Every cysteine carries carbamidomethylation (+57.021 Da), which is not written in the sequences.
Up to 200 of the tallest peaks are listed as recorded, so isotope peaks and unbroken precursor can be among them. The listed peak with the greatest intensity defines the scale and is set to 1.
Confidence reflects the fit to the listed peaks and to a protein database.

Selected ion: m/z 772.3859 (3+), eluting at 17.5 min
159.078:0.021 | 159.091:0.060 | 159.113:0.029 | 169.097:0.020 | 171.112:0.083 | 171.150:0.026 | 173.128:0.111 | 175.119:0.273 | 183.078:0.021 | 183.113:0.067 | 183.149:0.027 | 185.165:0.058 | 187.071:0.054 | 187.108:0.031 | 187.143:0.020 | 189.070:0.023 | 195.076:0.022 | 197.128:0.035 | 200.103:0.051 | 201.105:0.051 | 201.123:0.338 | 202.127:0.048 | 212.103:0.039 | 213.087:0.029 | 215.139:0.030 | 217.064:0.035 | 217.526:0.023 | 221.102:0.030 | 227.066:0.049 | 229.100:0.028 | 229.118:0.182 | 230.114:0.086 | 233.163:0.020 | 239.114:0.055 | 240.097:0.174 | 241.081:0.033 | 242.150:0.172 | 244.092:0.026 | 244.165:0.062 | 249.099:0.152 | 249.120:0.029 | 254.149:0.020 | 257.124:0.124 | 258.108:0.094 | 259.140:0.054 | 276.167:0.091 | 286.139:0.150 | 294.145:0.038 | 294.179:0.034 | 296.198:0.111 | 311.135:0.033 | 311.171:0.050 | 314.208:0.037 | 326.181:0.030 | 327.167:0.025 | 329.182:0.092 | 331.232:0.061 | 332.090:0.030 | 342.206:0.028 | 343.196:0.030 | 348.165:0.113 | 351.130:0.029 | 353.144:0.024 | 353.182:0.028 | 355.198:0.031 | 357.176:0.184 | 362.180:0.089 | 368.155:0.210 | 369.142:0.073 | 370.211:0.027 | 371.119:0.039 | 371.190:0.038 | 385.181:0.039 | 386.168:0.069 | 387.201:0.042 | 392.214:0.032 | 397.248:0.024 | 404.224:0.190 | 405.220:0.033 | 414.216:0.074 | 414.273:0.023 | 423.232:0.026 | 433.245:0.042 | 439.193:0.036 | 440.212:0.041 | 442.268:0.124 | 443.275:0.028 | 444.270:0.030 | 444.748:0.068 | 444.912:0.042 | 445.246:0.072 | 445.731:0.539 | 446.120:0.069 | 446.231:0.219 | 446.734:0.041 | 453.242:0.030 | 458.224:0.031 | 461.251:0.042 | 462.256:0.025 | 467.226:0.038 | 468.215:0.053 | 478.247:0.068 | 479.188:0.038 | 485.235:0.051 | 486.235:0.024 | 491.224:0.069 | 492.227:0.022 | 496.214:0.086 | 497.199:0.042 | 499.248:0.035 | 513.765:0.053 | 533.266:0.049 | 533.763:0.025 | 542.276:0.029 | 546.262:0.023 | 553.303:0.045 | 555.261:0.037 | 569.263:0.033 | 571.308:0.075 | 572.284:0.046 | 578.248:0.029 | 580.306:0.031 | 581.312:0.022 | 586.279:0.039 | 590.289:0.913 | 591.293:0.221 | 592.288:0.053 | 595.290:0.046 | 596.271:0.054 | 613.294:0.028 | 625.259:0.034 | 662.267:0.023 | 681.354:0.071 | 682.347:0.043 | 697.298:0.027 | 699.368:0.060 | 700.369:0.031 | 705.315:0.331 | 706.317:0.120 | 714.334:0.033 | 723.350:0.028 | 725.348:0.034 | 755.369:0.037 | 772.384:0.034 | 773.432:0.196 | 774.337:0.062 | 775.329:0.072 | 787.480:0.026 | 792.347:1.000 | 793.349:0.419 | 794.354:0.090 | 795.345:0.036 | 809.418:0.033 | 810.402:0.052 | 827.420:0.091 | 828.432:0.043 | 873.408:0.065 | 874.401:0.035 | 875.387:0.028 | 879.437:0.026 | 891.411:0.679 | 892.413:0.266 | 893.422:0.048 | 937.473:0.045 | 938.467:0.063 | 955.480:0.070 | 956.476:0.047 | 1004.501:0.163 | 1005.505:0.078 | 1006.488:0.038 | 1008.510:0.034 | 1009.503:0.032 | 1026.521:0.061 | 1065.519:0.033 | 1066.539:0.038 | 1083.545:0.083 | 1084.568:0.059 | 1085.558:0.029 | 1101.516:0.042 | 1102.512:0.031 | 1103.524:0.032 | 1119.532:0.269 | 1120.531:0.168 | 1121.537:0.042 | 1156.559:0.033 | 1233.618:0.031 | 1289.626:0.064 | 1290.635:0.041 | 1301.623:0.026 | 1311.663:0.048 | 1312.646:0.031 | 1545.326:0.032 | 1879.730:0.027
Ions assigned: y7 792.347, y5 590.289, y8 891.411, y7 13C 793.349, b2 201.123, y6 705.315, y1 175.119, y10 1119.532, y8 13C 892.413, y5 13C 591.293, internal-QEQ-H2O 368.155, y3 404.224, internal-AGID 357.176, internal-ID 229.118, internal-QE-H2O 240.097, internal-LQ 242.150, y10 13C 1120.531, y9 1004.501, internal-GID 286.139, b4 442.268, internal-QQ 257.124, y6 13C 706.317, a2 173.128, b3-H2O 296.198, internal-QE 258.108, internal-SLQ 329.182, b7 827.420, y2 276.167, y7 13C2 794.354, internal-QT 230.114, b10 1083.545, internal-GI 171.112, y9 13C 1005.505, b5 571.308, y7-NH3 775.329, b6-H2O 681.354, b8 955.480, internal-QEQ 386.168, b2-H2O 183.113, y8-H2O 873.408, y12 1289.626, b8-NH3 938.467, y7-H2O 774.337, b9 1026.521, b6 699.368, internal-GE 187.071, y2-NH3 259.140, b7-NH3 810.402, internal-QA 200.103, internal-SLQ-H2O 311.171, y4 533.266, y8 13C2 893.422, b2 13C 202.127, b12 1311.663, b8 13C 956.476, y5-H2O 572.284, b5-H2O 553.303, b8-H2O 937.473, b6-NH3 682.347, y10 13C2 1121.537, y3-NH3 387.201, y12 13C 1290.635, internal-QQQ 385.181, internal-QT-H2O 212.103, internal-LQE 371.190, b3 314.208, y8-NH3 874.401, internal-LQEQ 499.248, prec+++ 772.384, b9-H2O 1008.510, b10-H2O 1065.519, b7-H2O 809.418, internal-SLQE 458.224, b6 13C 700.369, internal-VS 187.108, internal-VS-CO 159.113, internal-LQE-H2O 353.182, b4 13C 443.275, internal-QAGI 370.211, a4 414.273, internal-GE-CO 159.078, internal-VS-H2O 169.097
Peptide call: LSLQEQQQAGIDIVSDGEQTR
Probability: 0.99
Not ruled out: none
PTMs: none
Explained intensity: 66%
Cleavages seen: 19 of 20
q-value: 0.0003
Neutral mass: 2314.136 Da

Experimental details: Proteins were digested with trypsin. Precursors were fragmented using HCD; instrument: Q Exactive.